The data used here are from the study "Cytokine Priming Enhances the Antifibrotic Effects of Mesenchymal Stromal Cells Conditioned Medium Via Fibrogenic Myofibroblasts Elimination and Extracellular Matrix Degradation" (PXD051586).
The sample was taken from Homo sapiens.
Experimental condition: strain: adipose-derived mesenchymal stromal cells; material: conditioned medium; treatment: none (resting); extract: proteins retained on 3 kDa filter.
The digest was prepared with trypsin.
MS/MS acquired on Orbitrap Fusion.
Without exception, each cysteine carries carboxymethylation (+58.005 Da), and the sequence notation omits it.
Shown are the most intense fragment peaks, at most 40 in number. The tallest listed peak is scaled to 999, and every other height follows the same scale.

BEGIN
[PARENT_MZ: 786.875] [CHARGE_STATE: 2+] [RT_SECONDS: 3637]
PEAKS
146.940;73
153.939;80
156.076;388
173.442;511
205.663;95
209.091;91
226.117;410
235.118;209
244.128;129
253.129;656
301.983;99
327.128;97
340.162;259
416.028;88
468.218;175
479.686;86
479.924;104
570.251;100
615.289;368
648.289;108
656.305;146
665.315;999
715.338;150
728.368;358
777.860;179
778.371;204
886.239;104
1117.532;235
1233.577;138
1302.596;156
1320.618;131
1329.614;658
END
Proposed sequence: DKPDNFQLFQSPH
Confidence: confident
Chemical formula: C71H101N19O22 | Share of listed intensity explained: 81% | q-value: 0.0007 | Protein's organism: Bos taurus | Measured neutral mass: 1571.735 Da | Cleavage: one end was not made by the enzyme | Order not shown by the fragments: D1-K2, P3-D4, F6-Q7
Fragment matches: y1 at 156.08 | y2 at 253.13 | y3 at 340.16 | y4 at 468.22 | y5 at 615.29 | y6 at 728.37 | y9 at 1117.53 | y11 at 1329.61 | y11^2 at 665.32 | b2 at 244.13 | b5 at 570.25 | b10 at 1233.58 | b11 at 1320.62 | y2-H2O at 235.12 | y11-H2O^2 at 656.31 | b2-H2O at 226.12 | b11-H2O at 1302.60 | precursor-H2O^2 at 777.86 | precursor-NH3^2 at 778.37 | PDN internal at 327.13 | PDNFQL internal at 715.34